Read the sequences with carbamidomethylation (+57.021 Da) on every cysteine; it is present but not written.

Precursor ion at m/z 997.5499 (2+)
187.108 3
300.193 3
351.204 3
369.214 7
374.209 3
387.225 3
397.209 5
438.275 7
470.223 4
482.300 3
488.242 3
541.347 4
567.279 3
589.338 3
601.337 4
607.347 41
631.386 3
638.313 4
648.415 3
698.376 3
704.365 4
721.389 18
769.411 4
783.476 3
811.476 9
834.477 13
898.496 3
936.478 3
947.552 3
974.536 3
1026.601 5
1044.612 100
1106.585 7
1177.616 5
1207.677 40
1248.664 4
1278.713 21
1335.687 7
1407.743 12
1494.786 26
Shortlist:
  SVLSLSEAYPILNPLYSK, 0.99
PTMs: none
Formula: C93H148N20O28
Monoisotopic mass: 1993.0772 Da
Explained intensity: 81%
Cleavages seen: 13 of 17
Protein's organism: Toxoplasma gondii
Order not fixed by the main ion series: S1-V2, P14-L15, Y16-K18
Annotation: 1044.612 = y9 | 607.347 = y5 | 1207.677 = y10 | 1494.786 = y13 | 1278.713 = y11 | 721.389 = y6 | 834.477 = y7 | 1407.743 = y12 | 369.214 = b4-18 | 438.275 = internal PILN | 1026.601 = y9-18 | 397.209 = y3 | 769.411 = b8-18 | 947.552 = y8 | 698.376 = b7-18 | 187.108 = b2 | 374.209 = internal YPI | 387.225 = b4 | 300.193 = b3 | 482.300 = b5-18 | 589.338 = y5-18

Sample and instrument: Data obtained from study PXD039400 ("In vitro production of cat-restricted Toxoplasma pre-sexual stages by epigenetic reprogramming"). Species in the dataset: Homo sapiens and Toxoplasma gondii RH. Experimental condition: strain: RH AP2XII-1 mAID / AP2XI-2 mAID; material: infected human foreskin fibroblast cells; genotype: AP2XII-1 and AP2XI-2 conditional double knockdown (auxin-inducible degron); treatment: indole-3-acetic acid (AP2 depletion); time: 48 h; medium: DMEM with 10% fetal bovine serum. The peptides result from digestion with trypsin. Measured on Q Exactive HF.